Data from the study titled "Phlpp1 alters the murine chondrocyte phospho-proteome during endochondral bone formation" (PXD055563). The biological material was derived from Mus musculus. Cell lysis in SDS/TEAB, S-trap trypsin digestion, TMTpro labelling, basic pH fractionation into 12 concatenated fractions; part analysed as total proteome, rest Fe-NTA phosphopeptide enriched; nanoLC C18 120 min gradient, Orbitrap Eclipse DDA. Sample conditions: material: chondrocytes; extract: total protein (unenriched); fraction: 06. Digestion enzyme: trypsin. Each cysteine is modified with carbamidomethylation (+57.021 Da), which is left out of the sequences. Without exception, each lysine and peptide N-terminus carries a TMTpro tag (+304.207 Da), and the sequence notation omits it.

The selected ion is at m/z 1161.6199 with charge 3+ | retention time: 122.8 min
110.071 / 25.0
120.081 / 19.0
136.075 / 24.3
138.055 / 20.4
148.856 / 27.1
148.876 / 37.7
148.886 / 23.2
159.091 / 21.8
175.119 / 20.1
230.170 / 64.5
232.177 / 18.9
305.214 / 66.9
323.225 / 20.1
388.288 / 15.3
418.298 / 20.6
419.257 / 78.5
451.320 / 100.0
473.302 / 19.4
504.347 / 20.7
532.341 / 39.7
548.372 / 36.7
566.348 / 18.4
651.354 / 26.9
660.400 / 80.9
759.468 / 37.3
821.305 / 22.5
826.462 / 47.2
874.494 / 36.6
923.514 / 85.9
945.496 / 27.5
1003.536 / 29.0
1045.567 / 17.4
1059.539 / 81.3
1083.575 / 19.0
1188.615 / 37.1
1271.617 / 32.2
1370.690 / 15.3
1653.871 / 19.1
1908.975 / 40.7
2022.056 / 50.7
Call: NIQVDEANLLTWQGLIVPDNPPYDK, carrying a sodium ion in place of a proton (+21.982 Da) at an undetermined site
Conf.: 90%
Protein match: Ubiquitin-conjugating enzyme E2 L3 (Ube2l3, P68037); Species: Mus musculus
Matched peaks: 451.320 = y1, 923.514 = y5, 660.400 = b3, 419.257 = b1, 305.214 = cleaved tag, 826.462 = y4, 532.341 = b2, 759.468 = b4, 1188.615 = b8, 874.494 = b5, 1271.617 = y8, 1003.536 = b6, 136.075 = immonium Y, 159.091 = immonium W, 504.347 = a2, 1653.871 = y12, 566.348 = y2, 1370.690 = y9